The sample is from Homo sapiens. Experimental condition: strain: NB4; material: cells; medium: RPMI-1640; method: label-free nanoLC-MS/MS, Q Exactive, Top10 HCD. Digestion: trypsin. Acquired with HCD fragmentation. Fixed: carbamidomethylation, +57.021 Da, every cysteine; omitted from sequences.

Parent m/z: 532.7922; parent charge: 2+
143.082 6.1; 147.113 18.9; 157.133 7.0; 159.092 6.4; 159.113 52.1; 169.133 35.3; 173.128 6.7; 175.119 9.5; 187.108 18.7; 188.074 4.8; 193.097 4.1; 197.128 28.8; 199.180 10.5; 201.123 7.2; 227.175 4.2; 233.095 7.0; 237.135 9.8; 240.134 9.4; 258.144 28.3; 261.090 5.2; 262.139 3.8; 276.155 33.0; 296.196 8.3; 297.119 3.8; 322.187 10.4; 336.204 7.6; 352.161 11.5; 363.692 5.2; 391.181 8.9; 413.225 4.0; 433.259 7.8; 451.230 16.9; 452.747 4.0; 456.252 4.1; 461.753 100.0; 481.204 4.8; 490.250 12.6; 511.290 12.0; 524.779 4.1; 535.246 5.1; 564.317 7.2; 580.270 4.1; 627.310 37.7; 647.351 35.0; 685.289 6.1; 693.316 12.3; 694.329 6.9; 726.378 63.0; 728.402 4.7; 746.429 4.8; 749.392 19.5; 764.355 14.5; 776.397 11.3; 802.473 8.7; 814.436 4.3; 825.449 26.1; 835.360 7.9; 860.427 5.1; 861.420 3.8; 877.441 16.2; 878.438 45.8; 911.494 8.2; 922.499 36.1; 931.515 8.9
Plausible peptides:
1. (carb)-VPVVHVDEK, probability 99%
Formula: C47H77N13O15 | Intensity explained: 59% | Bonds covered: 8 of 8 | Order not fixed by the main ion series: none
Annotated peaks:
b1	143.082
y1	147.113
int(PV-CO)	169.133
int(PV)	197.128
int(VH)	237.135
b2	240.134
y2-H2O	258.144
y2	276.155
int(PVV)	296.196
int(VVH)	336.204
int(HVD)	352.161
y6²⁺	363.692
y3	391.181
y7²⁺	413.225
int(PVVH)	433.259
int(VHVD)	451.230
y8-H2O²⁺	452.747
y8²⁺	461.753
int(HVDE)	481.204
y4	490.250
y5	627.310
int(PVVHVD)	647.351
y6	726.378
y7	825.449
y8	922.499